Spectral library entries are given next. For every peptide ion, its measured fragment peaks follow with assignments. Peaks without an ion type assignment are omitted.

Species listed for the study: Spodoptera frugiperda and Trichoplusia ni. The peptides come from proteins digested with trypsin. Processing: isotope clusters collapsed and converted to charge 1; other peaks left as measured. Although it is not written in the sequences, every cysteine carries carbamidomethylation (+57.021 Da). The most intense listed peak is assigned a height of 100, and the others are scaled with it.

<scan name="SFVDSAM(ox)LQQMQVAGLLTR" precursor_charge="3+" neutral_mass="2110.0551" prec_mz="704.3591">
<mz_values>630.397 729.463 207.113 857.522 559.358 235.108 120.080 988.570 1116.619 754.303 334.180 995.443 840.501 175.118</mz_values>
<intensity_values>100 85 70 63 54 50 28 27 14 11 11 11 8 8</intensity_values>
<annotation>"y6" "y7" "a2" "y8" "y5" "b2" "imm F" "y9" "y10" "b7" "b3" "b9" "y8-NH3" "y1"</annotation>
</scan>
Probability correct: 99%

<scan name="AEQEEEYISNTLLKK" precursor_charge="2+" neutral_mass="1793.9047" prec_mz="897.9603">
<mz_values>1079.642 803.503 916.578 1208.684 258.109 275.208 201.088 329.148 789.413 129.102 1337.743 173.092 388.292</mz_values>
<intensity_values>100 90 87 58 26 24 24 23 21 19 19 19 18</intensity_values>
<annotation>"y9" "y7" "y8" "y10" "int. EQ" "y2" "b2" "b3" "y13-NH3^2+" "y1-H2O" "y11" "a2" "y3"</annotation>
</scan>
Probability correct: 99%

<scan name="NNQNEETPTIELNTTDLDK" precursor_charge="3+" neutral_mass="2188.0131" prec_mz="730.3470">
<mz_values>806.396 1048.516 919.471 147.113 129.102 830.316 692.341 375.221 1010.417 243.135 591.300 789.368 262.141 812.321 490.254 229.095 215.139 130.086</mz_values>
<intensity_values>100 67 58 21 21 19 19 18 16 16 16 15 14 14 13 13 12 11</intensity_values>
<annotation>"y7" "y9" "y8" "y1" "y1-H2O" "b7" "y6" "y3" "b9-H2O" "int. IE" "y5" "y7-NH3" "y2" "b7-H2O" "y4" "b2" "int. TI" "y1-NH3"</annotation>
</scan>
Probability correct: 99%

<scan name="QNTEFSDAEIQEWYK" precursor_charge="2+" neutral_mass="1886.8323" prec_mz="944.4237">
<mz_values>1268.580 1415.649 496.256 327.130 1066.524 753.358 625.300 1181.550 310.176 866.443 995.487 226.083 243.109 1645.744 456.173 1374.584 225.099 736.332 159.092 1004.400 455.188 1544.697 326.145 258.109 147.113 344.157 804.312 231.096 403.147 875.353 1117.488 371.194 607.292 444.190 213.087 603.245 473.198 136.076 1526.679 1005.390 735.346 602.252 120.081</mz_values>
<intensity_values>100 76 49 44 43 42 40 39 37 37 29 27 27 26 24 21 20 19 17 17 16 15 15 15 14 14 14 14 12 12 12 11 9 9 9 8 8 8 8 8 7 7 6</intensity_values>
<annotation>"y10" "y11" "y3" "b3-NH3" "y8" "y5" "y4" "y9" "y2" "y6" "y7" "b2-NH3" "b2" "y13" "b4-NH3" "b12-H2O" "b2-H2O" "y5-NH3" "imm W" "b9-H2O" "b4-H2O" "y12" "b3-H2O" "int. QE" "y1" "b3" "b7-H2O" "int. TE" "int. SDAE" "b8-H2O" "b10-H2O" "int. EIQ" "y4-H2O" "int. QEW" "int. TE-H2O" "b5-NH3" "b4" "imm Y" "y12-H2O" "b9-NH3" "y5-H2O" "b5-H2O" "imm F"</annotation>
</scan>
Probability correct: 99%